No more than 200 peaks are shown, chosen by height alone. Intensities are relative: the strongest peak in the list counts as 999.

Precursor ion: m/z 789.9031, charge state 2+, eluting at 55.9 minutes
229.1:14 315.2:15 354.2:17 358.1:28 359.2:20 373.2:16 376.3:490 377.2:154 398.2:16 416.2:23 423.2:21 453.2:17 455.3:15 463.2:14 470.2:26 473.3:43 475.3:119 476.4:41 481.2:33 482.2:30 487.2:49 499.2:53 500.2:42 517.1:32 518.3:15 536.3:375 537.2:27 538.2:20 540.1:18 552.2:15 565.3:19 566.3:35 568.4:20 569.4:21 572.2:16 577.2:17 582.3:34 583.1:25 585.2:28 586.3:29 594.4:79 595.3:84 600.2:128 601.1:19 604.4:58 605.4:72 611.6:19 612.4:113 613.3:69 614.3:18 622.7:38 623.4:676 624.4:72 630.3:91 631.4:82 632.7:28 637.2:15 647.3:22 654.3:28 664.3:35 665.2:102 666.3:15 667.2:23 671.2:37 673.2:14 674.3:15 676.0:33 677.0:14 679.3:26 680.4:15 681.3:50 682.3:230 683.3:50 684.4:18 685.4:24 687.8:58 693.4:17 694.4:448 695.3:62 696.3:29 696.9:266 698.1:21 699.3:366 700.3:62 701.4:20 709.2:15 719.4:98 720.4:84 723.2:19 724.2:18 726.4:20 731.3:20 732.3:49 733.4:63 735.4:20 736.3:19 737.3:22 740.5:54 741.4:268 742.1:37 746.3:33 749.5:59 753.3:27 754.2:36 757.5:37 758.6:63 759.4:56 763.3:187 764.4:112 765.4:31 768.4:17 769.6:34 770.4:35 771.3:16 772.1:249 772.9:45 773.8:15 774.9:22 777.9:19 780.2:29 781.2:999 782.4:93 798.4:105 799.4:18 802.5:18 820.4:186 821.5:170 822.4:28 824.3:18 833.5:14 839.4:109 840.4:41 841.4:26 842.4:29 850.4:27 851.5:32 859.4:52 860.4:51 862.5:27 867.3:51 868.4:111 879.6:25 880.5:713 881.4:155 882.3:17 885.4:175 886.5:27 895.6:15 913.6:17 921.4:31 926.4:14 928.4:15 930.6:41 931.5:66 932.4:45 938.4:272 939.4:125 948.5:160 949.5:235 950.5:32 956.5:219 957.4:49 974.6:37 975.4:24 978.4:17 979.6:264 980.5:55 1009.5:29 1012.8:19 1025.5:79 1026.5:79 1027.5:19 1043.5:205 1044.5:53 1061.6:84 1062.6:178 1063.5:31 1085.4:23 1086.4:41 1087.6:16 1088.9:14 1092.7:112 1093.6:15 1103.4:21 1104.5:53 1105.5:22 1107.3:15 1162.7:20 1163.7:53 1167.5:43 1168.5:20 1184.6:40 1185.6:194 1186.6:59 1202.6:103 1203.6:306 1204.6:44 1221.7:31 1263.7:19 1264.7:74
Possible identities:
1. NNEELVVSASC(cam)K(tmt)	high
Mods: carbamidomethylation on C11 and a TMT 6/10/11-plex tag on K12; Calculated monoisotopic mass: 1577.7922 Da; Precursor mass error: -0.4 ppm; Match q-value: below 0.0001; Taxon: Homo sapiens; Order taken from the database: N1-E3
Labelled peaks: y6+ 880.5 | y3+ 623.4 | y1+ 376.3 | y4+ 694.4 | y2+ 536.3 | b6+ 699.3 | b11+ 1203.6 | b9-H2O+ 938.4 | y7+ 979.6 | b6-NH3+ 682.3 | b9+ 956.5 | b10+ 1043.5 | b11-H2O+ 1185.6 | b8+ 885.4 | y6+ 13C 881.4 | y1+ 13C 377.2 | b5+ 600.2 | b9-H2O+ 13C 939.4 | y8+ 1092.7 | b8-NH3+ 868.4 | b7+ 798.4 | b10-H2O+ 1025.5 | y3+ 13C 624.4 | y4+ 13C 695.3 | b6+ 13C 700.3 | b11-H2O+ 13C 1186.6 | y7+ 13C 980.5 | b10+ 13C 1044.5 | b6-NH3+ 13C 683.3 | b4+ 487.2 | b9+ 13C 957.4 | b5-H2O+ 582.3 | y9+ 1221.7 | b3+ 358.1 | b8+ 13C 886.5 | y2+ 13C 537.2 | y6-H2O+ 862.5 | b4-NH3+ 470.2 | b5+ 13C 601.1 | b7+ 13C 799.4 | y8+ 13C 1093.6

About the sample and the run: The sample was taken from Homo sapiens. Enzymatic digestion was performed using trypsin. Acquisition: CID on Orbitrap Fusion Lumos. MS2 resolution: low (0.5 m/z tolerance).